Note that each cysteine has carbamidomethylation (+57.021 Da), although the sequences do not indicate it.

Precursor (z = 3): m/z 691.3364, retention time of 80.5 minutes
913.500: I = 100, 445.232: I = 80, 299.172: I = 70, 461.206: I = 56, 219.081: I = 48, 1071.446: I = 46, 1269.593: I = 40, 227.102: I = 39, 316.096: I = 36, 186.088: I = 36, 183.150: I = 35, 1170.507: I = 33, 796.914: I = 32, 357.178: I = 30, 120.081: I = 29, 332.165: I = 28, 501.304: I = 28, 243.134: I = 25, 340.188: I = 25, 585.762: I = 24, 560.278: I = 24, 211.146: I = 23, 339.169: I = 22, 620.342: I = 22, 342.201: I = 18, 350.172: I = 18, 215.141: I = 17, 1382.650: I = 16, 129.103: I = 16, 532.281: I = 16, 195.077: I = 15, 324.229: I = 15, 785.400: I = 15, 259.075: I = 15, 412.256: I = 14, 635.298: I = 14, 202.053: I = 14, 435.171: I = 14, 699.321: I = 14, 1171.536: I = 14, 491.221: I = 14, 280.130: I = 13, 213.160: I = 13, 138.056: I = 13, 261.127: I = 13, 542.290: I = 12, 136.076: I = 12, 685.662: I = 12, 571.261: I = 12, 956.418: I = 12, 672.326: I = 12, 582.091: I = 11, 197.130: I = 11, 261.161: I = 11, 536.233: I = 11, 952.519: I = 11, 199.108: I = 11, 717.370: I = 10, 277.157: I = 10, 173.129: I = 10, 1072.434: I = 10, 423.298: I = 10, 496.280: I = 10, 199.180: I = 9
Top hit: QM[+15.9949]GFPIIVVDQEQHGSDR (confidence 90%)
PTMs: oxidation on M2 | Chemical formula: C88H138N26O30S | Calculated monoisotopic mass: 2070.9793 Da | Bond coverage: 8 of 17 | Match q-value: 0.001 | Protein match: Aminopeptidase (npepps, A0A8M1NSE3) | Organism: Danio rerio
Labelled peaks: 571.261 is y5, 699.321 is y6, 956.418 is y8, 1071.446 is y9, 536.233 is y9++, 1170.507 is y10, 585.762 is y10++, 1269.593 is y11, 635.298 is y11++, 1382.650 is y12, 796.914 is y14++, 259.075 is b2-NH3, 316.096 is b3-NH3, 672.326 is b6-H2O, 785.400 is b7-H2O, 685.662 is p-NH3+++, 324.229 is int. PII, 423.298 is int. PIIV, 120.081 is imm(F)

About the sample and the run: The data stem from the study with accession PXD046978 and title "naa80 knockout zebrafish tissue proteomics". Taxon: Danio rerio. The sample: material: gut; genotype: wild type. Enzymatic digestion was performed using trypsin. Acquisition details: instrument Orbitrap Exploris 480, fragmentation HCD.